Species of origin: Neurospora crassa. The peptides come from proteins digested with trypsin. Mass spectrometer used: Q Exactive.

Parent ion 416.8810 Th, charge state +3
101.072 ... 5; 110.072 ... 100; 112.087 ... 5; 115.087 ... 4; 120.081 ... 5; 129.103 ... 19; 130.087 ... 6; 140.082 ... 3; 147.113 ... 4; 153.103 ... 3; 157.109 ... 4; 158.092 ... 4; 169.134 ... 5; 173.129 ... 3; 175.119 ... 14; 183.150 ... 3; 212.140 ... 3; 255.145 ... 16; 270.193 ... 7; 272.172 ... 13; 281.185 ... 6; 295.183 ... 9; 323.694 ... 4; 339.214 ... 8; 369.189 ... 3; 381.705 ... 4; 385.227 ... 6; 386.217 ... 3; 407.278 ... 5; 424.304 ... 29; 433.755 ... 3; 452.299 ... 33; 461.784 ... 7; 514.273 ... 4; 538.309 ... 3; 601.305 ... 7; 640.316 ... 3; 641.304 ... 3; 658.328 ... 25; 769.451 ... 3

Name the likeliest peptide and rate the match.
1. ARSAQSGAASQSK (very strong)

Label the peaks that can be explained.
imm(Q) 101.072, imm(R-17) 112.087, y(1)-18 129.103, y(1)-17 130.087, y(1) 147.113, b(3)(2+) 158.092, b(4)-17 369.189, b(4) 386.217, b(5) 514.273, b(6) 601.305, b(7)-18 640.316, b(7)-17 641.304, b(7) 658.328

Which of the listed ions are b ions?
b3, b4, b5, b6 and b7.